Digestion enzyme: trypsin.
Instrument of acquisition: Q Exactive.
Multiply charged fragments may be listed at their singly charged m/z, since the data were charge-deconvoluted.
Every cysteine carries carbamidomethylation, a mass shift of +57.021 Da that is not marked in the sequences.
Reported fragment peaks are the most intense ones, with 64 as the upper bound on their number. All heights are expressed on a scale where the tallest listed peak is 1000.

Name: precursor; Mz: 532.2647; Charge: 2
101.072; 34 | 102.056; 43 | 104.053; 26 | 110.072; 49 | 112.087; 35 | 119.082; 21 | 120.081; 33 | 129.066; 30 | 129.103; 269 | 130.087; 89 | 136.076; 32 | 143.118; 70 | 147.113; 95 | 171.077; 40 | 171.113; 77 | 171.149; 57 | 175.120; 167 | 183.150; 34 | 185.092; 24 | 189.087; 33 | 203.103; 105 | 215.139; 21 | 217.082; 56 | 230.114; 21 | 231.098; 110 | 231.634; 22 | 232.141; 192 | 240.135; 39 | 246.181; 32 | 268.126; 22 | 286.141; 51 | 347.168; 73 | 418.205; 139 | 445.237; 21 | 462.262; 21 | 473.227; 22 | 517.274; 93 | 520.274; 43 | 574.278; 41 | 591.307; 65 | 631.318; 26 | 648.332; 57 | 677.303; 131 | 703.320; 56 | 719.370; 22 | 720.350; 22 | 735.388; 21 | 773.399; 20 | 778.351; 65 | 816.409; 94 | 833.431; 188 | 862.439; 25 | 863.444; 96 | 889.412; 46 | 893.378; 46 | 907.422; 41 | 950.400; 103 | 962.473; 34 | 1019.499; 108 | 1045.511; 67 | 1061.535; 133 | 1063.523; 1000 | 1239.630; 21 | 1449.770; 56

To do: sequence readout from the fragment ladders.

The precursor ion at m/z 532.2647 carries charge 2+, so its neutral mass is 1062.515 Da.

y series, C-terminal residue first, counted from water plus a proton (19.018):
y1 175.120: +156.102 = R
y3 462.262: +287.142 = perhaps M + R, or T + W (order unknown)
y4 591.307: +129.045 = E
y5 720.350: +129.043 = E
y6 833.431: +113.081 = L/I
y7 962.473: +129.042 = tentatively E
What is left from the last y ion to MH+: 101.05 = T

The b series goes from the N-terminus, and its starting value is a proton (1.007):
b2 231.098: +230.091 = perhaps E + T, or M + V (order unknown)
b4 473.227: +242.129 = perhaps E + L/I, or K + N (order unknown)
b ion 889.412: +416.185 = an unresolved gap
Last b -> MH+ - H2O (whole peptide): 156.10 = R

Together the steps give T{129.042}LEE{287.142}R, with each open stretch written as its mass. Leu and Ile weigh the same, so both are written L.

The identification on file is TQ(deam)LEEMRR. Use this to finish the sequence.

The gap of 129.042 is Q(deam), calculated 129.043.
The gap of 287.142 is MR, calculated 287.142.
Total: 1062.513 Da calculated, 1062.515 Da from the precursor.

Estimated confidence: 99%
Fragment matches: 175.120 [y1] | 462.262 [y3] | 591.307 [y4] | 720.350 [y5] | 833.431 [y6] | 962.473 [y7] | 231.098 [b2] | 473.227 [b4] | 889.412 [b7] | 445.237 [y3-NH3] | 574.278 [y4-NH3] | 703.320 [y5-NH3] | 816.409 [y6-NH3] | 203.103 [a2] | 1063.523 [parent] | 102.056 [immonium E] | 104.053 [immonium M] | 112.087 [immonium R-NH3]